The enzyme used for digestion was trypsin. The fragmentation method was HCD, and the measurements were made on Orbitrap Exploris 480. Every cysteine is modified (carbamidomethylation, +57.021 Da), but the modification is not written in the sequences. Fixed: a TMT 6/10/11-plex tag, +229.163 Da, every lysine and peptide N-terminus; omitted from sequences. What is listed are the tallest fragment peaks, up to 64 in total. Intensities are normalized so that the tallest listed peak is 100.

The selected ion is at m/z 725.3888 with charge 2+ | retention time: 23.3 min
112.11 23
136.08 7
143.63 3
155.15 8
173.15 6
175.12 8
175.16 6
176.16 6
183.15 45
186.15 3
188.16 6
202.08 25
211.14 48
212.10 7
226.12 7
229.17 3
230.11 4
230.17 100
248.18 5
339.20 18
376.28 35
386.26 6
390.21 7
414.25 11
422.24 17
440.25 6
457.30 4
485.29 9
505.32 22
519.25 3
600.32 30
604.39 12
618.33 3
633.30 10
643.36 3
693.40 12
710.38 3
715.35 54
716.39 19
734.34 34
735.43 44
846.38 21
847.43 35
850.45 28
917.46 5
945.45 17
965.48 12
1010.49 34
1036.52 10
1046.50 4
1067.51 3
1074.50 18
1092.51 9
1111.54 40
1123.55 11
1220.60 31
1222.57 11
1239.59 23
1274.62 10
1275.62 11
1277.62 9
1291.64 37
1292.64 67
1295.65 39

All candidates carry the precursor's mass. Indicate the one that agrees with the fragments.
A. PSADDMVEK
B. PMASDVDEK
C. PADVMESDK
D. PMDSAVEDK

Pick A, PSADDMVEK.

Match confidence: very high
Matched peaks:
376.28	y1
505.32	y2
604.39	y3
735.43	y4
850.45	y5
965.48	y6
1036.52	y7
1123.55	y8
414.25	b2
485.29	b3
600.32	b4
715.35	b5
846.38	b6
945.45	b7
1074.50	b8
386.26	a2
457.30	a3
917.46	a7
1046.50	a8
716.39	parent-H2O++
230.17	cleaved tag